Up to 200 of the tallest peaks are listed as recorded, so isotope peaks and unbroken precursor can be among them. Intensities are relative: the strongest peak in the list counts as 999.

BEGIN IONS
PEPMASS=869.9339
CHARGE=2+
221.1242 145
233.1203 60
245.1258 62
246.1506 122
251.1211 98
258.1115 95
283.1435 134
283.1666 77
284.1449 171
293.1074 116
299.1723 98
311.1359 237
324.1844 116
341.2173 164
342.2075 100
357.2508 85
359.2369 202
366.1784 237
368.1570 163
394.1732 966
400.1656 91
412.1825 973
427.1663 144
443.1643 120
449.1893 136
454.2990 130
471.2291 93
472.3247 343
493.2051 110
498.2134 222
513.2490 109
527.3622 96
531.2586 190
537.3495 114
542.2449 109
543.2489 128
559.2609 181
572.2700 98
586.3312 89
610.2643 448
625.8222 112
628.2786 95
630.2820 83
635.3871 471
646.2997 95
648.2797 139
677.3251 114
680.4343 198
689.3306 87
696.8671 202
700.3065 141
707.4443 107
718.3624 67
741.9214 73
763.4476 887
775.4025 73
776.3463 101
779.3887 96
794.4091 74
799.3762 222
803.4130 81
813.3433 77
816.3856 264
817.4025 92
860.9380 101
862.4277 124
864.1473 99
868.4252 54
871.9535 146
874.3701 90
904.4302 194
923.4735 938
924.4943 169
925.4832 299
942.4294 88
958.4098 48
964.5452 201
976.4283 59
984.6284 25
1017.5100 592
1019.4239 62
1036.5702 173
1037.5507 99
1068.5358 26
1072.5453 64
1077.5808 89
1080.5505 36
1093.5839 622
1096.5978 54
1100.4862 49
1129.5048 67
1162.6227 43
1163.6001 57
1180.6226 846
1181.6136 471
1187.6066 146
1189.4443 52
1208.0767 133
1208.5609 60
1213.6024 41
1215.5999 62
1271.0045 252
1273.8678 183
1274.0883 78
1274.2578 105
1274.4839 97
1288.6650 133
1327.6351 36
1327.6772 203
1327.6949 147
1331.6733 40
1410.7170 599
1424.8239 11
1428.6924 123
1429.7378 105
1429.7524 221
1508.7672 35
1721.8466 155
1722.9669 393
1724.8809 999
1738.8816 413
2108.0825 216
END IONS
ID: YFTFSGIC(cam)QYLLAR (prob. 0.99)
Elemental formula: C82H119N19O21S; Theoretical neutral mass: 1737.8549 Da; Precursor mass error: -0.9 ppm; Matched intensity: 40%; Cleavages seen: 10 of 13; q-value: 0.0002; From protein: von Willebrand factor (VWF, P04275); Position in protein: 403-416; Protein's organism: Homo sapiens; Neutral mass: 1737.853 Da
Identified fragments: 283.1435 -> a(2) | 311.1359 -> b(2) | 342.2075 -> y(3)-NH3 | 359.2369 -> y(3) | 394.1732 -> b(3)-H2O | 412.1825 -> b(3) | 472.3247 -> y(4) | 531.2586 -> a(4) | 559.2609 -> b(4) | 628.2786 -> b(5)-H2O | 635.3871 -> y(5) | 646.2997 -> b(5) | 763.4476 -> y(6) | 779.3887 -> y(13)-H2O(2+) | 816.3856 -> b(7) | 860.9380 -> precursor-H2O(2+) | 923.4735 -> y(7) | 958.4098 -> b(8)-H2O | 976.4283 -> b(8) | 1036.5702 -> y(8) | 1093.5839 -> y(9) | 1162.6227 -> y(10)-H2O | 1163.6001 -> y(10)-NH3 | 1180.6226 -> y(10) | 1327.6772 -> y(11) | 1410.7170 -> y(12)-H2O

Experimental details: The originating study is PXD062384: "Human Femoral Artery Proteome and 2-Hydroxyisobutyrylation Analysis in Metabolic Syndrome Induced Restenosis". Sampled organism(s): Homo sapiens. Proteolysis was carried out with trypsin. Analysis was carried out on timsTOF Pro. Fragment peaks have been charge-reduced to 1+ wherever their charge could be determined.